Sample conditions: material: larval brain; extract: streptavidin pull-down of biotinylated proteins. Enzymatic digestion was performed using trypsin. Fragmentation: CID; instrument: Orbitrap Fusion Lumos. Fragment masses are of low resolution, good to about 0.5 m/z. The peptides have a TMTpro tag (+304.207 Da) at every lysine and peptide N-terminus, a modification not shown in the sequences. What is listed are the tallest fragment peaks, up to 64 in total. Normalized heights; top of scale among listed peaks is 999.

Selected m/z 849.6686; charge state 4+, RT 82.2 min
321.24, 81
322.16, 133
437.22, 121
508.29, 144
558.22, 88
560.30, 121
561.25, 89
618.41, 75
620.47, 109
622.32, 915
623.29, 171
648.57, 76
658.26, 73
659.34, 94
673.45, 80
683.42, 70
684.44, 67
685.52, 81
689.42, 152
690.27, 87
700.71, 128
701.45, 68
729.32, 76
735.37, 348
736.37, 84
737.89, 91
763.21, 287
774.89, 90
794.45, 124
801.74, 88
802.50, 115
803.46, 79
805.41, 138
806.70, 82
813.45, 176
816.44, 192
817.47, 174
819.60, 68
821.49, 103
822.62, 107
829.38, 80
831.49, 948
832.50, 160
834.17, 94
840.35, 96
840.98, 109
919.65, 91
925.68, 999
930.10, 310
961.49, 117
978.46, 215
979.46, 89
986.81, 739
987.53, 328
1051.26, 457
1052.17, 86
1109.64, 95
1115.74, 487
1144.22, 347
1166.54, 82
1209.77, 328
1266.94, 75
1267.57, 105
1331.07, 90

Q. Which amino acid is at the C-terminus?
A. Arginine [R].

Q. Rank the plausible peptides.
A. TLVALDDQGEQLDRIEEGMDQINADM[Oxidation]R [0.99]

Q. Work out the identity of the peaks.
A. 322.16: y2, 437.22: y3, 508.29: y4, 618.41: b3, 622.32: y5, 623.29: y5 iso1, 648.57: y11^2+, 689.42: b4, 690.27: b4 iso1, 735.37: y6, 736.37: y6 iso1, 802.50: b5, 930.10: b14^2+, 961.49: y16^2+, 978.46: y8, 979.46: y8 iso1, 986.81: b15^2+, 1051.26: b16^2+, 1109.64: y9 or y19-H2O^2+, 1115.74: b17^2+, 1144.22: b18^2+, 1166.54: y10, 1209.77: b19^2+, 1331.07: b21^2+

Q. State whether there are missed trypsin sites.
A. After R14; 1 in total.